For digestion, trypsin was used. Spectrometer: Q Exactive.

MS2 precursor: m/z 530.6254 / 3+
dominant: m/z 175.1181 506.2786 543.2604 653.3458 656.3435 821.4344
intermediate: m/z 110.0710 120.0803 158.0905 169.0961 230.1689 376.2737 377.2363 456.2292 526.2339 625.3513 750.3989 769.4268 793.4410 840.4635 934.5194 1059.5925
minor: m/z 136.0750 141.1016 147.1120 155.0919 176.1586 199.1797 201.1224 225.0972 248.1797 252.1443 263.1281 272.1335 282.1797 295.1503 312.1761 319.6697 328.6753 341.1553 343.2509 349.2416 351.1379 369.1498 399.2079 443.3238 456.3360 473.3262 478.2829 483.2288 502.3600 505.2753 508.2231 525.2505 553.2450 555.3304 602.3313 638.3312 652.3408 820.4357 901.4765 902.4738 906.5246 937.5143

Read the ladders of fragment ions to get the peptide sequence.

Precursor neutral mass is 1588.854 Da (m/z 530.6254, charge state 3+).

y series, C-terminal residue first, counted from water plus a proton (19.018):
y1 175.1181: +156.1003 = R
y2 312.1761: +137.0580 = H
y3 399.2079: +87.0318 = S
y4 456.2292: +57.0213 = G
y5 543.2604: +87.0312 = S
y6 656.3435: +113.0831 = L/I
y7 769.4268: +113.0833 = L/I
y8 840.4635: +71.0367 = A
y9 937.5143: +97.0508 = P
Intact peptide (MH+) less the final y ion: 652.35 = an open gap

b ions: N-terminus first, starting mass one proton (1.007):
b1 377.2363: +376.2290 = F with the terminal +229.16
b2 506.2786: +129.0423 = E
b3 653.3458: +147.0672 = F
b4 750.3989: +97.0531 = P
b5 821.4344: +71.0355 = A
b6 934.5194: +113.0850 = L/I

The matched peptide is [+229.1629]-FEFPALLSGSHR, calculated mass 1588.856 Da. The masses do not tell L from I, so that choice is not read from the ladders.

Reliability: high, 99%
Marked peaks:
H immonium: 110.0710
F immonium: 120.0803
int. PA-CO: 141.1016
y1-NH3+: 158.0905
int. PA: 169.0961
y1+: 175.1181
int. LS: 201.1224
int. SH: 225.0972
whole tag: 230.1689
y5-H2O++: 263.1281
y5++: 272.1335
int. PAL: 282.1797
y2-NH3+: 295.1503
y2+: 312.1761
y6-H2O++: 319.6697
y6++: 328.6753
a1+: 349.2416
int. SGSH: 369.1498
b1+: 377.2363
y3+: 399.2079
y4+: 456.2292
a2+: 478.2829
b2+: 506.2786
y5-H2O+: 525.2505
y5-NH3+: 526.2339
y5+: 543.2604
a3+: 625.3513
y6-H2O+: 638.3312
b3+: 653.3458
y6+: 656.3435
b4+: 750.3989
y7+: 769.4268
a5+: 793.4410
b5+: 821.4344
y8+: 840.4635
a6+: 906.5246
b6+: 934.5194
y9+: 937.5143